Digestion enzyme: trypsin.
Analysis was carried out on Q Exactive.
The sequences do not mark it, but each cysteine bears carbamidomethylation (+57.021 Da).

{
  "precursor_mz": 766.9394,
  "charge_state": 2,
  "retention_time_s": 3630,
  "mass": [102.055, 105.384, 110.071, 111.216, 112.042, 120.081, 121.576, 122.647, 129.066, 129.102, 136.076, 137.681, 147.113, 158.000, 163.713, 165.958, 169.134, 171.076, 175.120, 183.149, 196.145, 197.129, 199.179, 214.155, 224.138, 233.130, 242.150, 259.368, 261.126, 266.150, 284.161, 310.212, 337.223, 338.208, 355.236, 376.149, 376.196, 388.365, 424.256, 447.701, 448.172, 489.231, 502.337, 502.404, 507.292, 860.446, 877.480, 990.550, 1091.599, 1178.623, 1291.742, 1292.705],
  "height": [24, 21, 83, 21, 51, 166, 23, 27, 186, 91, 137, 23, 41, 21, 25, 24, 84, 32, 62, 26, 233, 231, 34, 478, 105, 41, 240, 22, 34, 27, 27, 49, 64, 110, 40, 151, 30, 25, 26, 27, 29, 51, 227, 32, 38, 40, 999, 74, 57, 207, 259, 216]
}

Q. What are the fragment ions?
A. 175.12: y1; 502.34: y4; 877.48: y7; 1091.60: y9; 1291.74: y11; 242.15: b2; 355.24: b3; 860.45: y7-NH3; 224.14: b2-H2O; 337.22: b3-H2O; 338.21: b3-NH3; 424.26: b4-H2O; 214.16: a2; 233.13: int(PY-CO); 261.13: int(PY); 376.15: int(PYD); 136.08: Y immonium

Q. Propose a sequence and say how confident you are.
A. QILSTIPYDIITR (99%)